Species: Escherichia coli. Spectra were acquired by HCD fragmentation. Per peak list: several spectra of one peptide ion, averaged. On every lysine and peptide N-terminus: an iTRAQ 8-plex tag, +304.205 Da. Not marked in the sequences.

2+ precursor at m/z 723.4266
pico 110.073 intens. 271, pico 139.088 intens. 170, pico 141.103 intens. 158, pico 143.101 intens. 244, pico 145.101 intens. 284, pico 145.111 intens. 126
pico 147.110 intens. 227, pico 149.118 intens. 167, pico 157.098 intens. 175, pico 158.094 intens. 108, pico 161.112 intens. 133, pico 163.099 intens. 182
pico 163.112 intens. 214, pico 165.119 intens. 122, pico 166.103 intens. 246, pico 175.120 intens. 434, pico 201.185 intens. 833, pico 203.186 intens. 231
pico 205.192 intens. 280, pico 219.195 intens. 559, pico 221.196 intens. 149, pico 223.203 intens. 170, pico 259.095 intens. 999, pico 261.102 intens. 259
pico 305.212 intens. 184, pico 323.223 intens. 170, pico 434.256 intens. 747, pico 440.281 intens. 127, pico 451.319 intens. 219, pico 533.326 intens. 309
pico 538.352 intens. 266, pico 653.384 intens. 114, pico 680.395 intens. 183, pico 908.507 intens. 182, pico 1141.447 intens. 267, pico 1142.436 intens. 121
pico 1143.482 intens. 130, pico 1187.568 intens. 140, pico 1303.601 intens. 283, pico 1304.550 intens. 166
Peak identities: 451.32 [y1]; 538.35 [y2]; 653.38 [y3]; 434.26 [b1]; 533.33 [b2]; 680.40 [b3]; 908.51 [b5]; 305.21 [whole tag]
Peptide: EVFLDSK, high, 99%
Formula: C52[13C]14H108N14[15N]2O19
Calculated mass: 1444.8387 Da
Share of listed intensity explained: 21%
Backbone bonds with an ion: 6 of 6
Protein: RNA polymerase-associated protein RapA (rapA, P60240)
Residues: 99-105
Order taken from the database: none